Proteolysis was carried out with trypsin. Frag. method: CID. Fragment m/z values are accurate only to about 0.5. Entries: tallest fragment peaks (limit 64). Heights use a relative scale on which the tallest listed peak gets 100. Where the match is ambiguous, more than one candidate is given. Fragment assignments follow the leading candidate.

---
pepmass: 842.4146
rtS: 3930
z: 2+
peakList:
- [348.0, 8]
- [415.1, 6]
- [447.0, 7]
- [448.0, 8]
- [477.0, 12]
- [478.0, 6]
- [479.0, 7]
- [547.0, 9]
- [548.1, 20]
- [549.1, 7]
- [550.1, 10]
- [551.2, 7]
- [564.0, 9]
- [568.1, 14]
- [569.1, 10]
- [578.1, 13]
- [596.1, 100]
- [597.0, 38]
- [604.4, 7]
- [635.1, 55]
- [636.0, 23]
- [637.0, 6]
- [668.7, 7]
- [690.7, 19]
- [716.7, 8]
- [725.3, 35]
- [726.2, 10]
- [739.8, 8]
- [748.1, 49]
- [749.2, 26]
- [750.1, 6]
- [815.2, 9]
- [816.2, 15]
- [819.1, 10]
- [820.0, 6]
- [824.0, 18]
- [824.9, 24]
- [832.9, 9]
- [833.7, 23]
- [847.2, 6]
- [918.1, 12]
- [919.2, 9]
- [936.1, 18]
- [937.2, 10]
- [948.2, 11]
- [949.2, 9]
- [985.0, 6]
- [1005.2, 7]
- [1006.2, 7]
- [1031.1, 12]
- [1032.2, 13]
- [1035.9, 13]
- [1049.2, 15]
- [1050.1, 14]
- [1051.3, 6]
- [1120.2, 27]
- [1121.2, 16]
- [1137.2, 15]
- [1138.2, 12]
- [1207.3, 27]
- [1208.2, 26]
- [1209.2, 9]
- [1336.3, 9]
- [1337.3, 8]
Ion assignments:
y3: 447.0
y4: 548.1
y5: 635.1
y6: 748.1
y7: 847.2
y8: 948.2
y9: 1005.2
y10: 1120.2
y11: 1207.3
y12: 1336.3
y12++: 668.7
y13++: 725.3
b3: 348.0
b4: 477.0
b5: 564.0
b9: 936.1
b10: 1049.2
y7-H2O++: 415.1
b8-H2O: 819.1
b9-H2O: 918.1
b10-NH3: 1032.2
y4 M+1: 549.1
y5 M+1: 636.0
y6 M+1: 749.2
b8-H2O M+1: 820.0
b9 M+1: 937.2
y10 M+1: 1121.2
y12 M+1: 1337.3
Possible sequences:
#1 SFLESN[Deamidated]GTVLSTNWK (prob. 95%)
Chemical formula: C75H114N18O26; Bonds covered: 11 of 14; Neutral mass: 1682.815 Da; Residues whose order the peaks leave open: S1-F2, N13-K15